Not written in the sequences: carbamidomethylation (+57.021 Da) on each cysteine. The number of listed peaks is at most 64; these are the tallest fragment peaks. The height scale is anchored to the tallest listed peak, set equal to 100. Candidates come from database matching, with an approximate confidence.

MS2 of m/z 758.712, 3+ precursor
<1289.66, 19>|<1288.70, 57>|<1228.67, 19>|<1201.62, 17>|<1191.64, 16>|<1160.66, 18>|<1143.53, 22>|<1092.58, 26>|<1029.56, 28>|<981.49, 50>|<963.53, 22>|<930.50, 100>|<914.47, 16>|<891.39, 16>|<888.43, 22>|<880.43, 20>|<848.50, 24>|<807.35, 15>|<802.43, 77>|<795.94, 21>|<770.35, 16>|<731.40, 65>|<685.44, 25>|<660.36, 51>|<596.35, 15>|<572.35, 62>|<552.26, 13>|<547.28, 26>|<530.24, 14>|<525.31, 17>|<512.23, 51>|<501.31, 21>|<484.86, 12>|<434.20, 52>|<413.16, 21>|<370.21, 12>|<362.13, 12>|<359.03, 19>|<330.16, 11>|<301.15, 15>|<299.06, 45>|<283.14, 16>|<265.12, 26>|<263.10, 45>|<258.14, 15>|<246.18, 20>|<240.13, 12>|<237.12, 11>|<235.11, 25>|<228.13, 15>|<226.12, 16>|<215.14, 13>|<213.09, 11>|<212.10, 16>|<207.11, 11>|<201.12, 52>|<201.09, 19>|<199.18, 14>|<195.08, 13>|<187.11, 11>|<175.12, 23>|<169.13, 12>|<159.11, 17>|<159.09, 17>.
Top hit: SVNPDEAVAYGAAVQAAILSGDR
Certainty: very likely
PTMs: none; Calculated mass: 2273.1288 Da; Share of listed intensity explained: 37%; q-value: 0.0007
Peak annotations: 930.50 y9 | 802.43 y8 | 731.40 y7 | 434.20 y4 | 512.23 PDEAV internal | 660.36 y6 | 1029.56 y10 | 547.28 y5 | 175.12 y1 | 413.16 PDEA internal | 1228.67 y13 | 159.11 a2 | 283.14 b3-18 | 301.15 b3 | 258.14 LSG internal | 240.13 LSG-18 internal | 187.11 b2

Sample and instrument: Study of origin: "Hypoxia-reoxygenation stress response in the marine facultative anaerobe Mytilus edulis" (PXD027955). The sample originates from Mytilus edulis. Experimental condition: material: digestive gland mitochondria; extract: phosphoprotein enrichment; treatment: normoxic control. The enzyme used for digestion was trypsin. The experiment used Q Exactive as its mass spectrometer.